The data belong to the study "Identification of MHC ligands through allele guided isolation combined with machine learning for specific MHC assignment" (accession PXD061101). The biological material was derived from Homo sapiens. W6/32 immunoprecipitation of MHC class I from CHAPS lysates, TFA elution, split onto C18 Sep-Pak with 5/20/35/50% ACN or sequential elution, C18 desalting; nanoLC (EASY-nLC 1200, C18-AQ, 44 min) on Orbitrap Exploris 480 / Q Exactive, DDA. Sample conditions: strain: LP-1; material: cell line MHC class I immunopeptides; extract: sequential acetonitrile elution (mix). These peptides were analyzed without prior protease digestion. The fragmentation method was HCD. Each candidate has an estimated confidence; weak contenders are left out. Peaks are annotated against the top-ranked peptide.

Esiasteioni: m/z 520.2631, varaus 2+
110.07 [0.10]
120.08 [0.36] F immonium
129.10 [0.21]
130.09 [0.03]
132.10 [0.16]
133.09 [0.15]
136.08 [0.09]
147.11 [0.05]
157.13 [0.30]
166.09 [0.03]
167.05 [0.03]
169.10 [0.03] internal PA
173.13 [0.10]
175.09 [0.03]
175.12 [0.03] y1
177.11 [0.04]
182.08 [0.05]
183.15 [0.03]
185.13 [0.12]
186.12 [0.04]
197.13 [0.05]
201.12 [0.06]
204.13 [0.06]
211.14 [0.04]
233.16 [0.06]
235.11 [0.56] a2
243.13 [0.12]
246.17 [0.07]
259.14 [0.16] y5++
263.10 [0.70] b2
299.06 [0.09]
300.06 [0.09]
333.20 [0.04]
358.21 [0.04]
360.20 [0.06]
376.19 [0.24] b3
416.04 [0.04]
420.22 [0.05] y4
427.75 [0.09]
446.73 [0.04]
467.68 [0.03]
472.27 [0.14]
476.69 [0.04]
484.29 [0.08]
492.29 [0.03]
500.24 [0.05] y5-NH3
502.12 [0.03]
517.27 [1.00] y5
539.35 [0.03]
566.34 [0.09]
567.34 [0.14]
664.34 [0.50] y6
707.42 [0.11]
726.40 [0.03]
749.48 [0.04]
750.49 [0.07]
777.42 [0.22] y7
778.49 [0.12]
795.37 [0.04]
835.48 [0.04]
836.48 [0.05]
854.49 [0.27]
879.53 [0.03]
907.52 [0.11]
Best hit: DFLFPASSR
Reliability: 0.99
Alternatives: none found
Formula: C48H70N12O14
Precursor mass error: -1.7 ppm
Share of listed intensity explained: 49%
Bonds covered: 5 of 8
Protein match: Protein c-Fos (FOS, P01100)
Taxon: Homo sapiens
Order not fixed by the main ion series: D1-F2, A6-S8